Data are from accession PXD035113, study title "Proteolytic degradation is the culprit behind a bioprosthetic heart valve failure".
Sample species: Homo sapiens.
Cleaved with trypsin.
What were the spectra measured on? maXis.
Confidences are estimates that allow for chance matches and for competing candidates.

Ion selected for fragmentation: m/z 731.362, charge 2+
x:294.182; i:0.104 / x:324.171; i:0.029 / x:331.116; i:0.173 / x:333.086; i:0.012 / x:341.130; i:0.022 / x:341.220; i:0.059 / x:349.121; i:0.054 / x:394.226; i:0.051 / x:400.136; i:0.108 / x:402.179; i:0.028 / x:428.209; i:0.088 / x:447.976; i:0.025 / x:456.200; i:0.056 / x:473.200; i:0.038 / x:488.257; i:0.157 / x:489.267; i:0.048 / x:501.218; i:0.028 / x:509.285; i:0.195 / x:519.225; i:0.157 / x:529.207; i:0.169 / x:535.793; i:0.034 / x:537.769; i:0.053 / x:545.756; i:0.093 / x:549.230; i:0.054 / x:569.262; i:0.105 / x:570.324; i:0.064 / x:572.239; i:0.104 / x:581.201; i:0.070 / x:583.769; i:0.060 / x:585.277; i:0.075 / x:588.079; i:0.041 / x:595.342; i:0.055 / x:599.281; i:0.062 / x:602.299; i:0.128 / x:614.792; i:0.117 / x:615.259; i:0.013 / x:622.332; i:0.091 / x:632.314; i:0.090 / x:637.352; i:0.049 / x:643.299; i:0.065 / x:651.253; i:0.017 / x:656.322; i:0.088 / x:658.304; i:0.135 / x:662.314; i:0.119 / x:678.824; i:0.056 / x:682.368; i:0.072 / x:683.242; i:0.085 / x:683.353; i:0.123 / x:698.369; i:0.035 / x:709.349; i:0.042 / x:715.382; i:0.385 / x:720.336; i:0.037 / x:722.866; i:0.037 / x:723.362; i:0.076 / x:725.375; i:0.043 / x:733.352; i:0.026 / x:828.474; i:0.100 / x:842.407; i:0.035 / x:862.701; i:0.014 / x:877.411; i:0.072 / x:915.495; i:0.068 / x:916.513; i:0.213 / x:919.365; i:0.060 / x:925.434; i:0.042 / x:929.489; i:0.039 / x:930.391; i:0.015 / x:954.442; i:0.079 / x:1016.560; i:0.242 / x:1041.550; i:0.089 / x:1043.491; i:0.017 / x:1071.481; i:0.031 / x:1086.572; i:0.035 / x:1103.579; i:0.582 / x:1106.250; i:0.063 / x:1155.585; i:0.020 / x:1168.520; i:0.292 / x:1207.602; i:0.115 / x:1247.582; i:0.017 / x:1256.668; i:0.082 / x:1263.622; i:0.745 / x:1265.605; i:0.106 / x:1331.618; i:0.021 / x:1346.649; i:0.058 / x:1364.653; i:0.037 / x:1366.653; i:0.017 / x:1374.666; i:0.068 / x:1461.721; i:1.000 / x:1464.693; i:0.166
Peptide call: PTC[Carbamidomethyl]STSLLNGHFK (0.99)
Modified residues: carbamidomethylation on C3; Monoisotopic mass: 1460.7082 Da; Explained intensity: 39%; Backbone bonds with an ion: 11 of 12; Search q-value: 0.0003; Source protein: Inter-alpha-trypsin inhibitor heavy chain H1 (ITIH1, P19827); Organism: Homo sapiens; Precursor neutral mass: 1460.709 Da
Annotation:
294.182: y_2
488.257: y_4
602.299: y_5
715.382: y_6
828.474: y_7
915.495: y_8
1016.560: y_9
1103.579: y_10
1263.622: y_11
632.314: y_11(2+)
1364.653: y_12
1168.520: b_11
658.304: b_12(2+)
585.277: y_5-17
698.369: y_6-17
1086.572: y_10-17
1346.649: y_12-18
341.130: b_3-18
529.207: b_5-18
842.407: b_8-18